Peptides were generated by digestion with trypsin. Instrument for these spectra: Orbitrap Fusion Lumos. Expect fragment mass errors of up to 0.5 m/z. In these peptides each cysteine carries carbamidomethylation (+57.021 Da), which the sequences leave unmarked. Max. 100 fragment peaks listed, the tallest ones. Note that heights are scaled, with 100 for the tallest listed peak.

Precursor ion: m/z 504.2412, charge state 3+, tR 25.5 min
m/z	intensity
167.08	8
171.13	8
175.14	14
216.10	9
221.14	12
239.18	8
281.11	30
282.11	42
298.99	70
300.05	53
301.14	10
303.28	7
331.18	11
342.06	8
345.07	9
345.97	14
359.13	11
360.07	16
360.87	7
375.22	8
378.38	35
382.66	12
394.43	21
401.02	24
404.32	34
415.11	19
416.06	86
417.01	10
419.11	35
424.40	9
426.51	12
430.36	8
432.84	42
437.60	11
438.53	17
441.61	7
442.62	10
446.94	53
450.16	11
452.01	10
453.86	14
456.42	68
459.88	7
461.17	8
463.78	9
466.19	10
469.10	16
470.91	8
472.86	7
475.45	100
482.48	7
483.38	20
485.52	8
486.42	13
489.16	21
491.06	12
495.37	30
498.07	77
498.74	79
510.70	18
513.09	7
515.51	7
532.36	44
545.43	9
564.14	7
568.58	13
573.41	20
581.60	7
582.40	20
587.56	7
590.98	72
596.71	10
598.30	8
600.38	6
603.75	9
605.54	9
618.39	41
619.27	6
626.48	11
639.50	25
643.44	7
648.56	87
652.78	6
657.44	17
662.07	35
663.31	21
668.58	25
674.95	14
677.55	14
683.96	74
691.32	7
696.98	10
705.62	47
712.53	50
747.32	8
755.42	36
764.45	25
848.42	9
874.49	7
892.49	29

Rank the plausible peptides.
SGADCKQTMKTQR (99%)

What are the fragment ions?
y12(3+): 475.45
y10(2+): 648.56
y11(2+): 683.96
y9(2+): 590.98
y11(3+): 456.42
y7(2+): 446.94
y12(2+): 712.53
y4: 532.36
y10(3+): 432.84
y3: 404.32
y7: 892.49
y6: 764.45
y1: 175.14
b5: 491.06
y6(2+): 382.66
b4: 331.18
b8: 848.42
b3: 216.10
b7: 747.32
y2: 303.28
y7-H2O: 874.49